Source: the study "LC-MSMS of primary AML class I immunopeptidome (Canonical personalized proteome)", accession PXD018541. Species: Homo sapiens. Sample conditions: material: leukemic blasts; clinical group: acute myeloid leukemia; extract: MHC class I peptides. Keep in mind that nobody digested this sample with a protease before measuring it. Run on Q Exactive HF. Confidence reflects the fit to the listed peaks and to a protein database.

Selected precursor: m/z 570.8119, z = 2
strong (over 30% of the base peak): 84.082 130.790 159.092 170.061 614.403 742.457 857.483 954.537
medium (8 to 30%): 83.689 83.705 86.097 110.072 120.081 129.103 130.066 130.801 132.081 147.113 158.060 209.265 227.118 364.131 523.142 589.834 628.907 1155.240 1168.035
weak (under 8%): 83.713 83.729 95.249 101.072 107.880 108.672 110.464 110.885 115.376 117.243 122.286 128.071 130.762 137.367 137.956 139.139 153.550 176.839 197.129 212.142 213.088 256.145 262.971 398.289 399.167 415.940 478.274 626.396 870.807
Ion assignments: imm(K-NH3) = 84.08, imm(L/I) = 86.10, imm(Q) = 101.07, y1-H2O = 129.10, y1 = 147.11, imm(W) = 159.09, int(PD) = 213.09, a2 = 256.15, b3 = 399.17, y5 = 614.40, y6 = 742.46, y7 = 857.48, y8 = 954.54
Interpretation: WPDQPRITK, almost certain, 99%
Mods: none
Calculated monoisotopic mass: 1139.6087 Da
Share of listed intensity explained: 48%
Backbone bonds with an ion: 5 of 8
From protein: Lysine-specific demethylase RSBN1L (RSBN1L, Q6PCB5)
Position in protein: 598-606
Organism: Homo sapiens